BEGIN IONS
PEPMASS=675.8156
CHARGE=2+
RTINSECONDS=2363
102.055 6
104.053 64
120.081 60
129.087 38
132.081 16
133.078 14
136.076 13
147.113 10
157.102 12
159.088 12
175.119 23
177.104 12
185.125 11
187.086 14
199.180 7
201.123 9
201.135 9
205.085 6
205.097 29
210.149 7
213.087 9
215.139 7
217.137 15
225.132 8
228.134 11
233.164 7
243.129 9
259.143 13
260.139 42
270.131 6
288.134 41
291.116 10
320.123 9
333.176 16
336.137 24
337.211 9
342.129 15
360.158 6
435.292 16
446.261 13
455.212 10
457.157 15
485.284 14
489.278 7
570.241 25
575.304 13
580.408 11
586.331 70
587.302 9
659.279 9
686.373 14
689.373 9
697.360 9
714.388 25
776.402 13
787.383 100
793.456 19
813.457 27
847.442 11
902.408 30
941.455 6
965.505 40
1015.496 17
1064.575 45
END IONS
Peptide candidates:
1. FGMLDPDEIDAK [0.99]
Calculated monoisotopic mass: 1349.6173 Da
Precursor error: -0.5 ppm
Explained intensity: 40%
From protein: Peroxiredoxin (PHYPA_025399, A9S0X9)
Identified fragments: 147.113 (y1 +K) | 333.176 (y3 +DA) | 446.261 (y4 +I) | 575.304 (y5 +E) | 787.383 (y7 +PD) | 902.408 (y8 +D) | 1015.496 (y9 +L) | 205.097 (b2 +FG) | 336.137 (b3 +M) | 201.123 (y2-NH3) | 187.086 (b2-H2O) | 177.104 (a2) | 342.129 (internal PDE) | 360.158 (internal MLD) | 455.212 (internal PDEI) | 457.157 (internal DPDE) | 570.241 (internal PDEID) | 102.055 (immonium E) | 104.053 (immonium M) | 120.081 (immonium F)

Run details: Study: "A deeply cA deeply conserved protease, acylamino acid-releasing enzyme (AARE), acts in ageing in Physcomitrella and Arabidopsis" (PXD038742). The sample: organism: Physcomitrella patens. Enzymatic digestion was performed using trypsin. Tandem mass spectra were obtained on Q Exactive.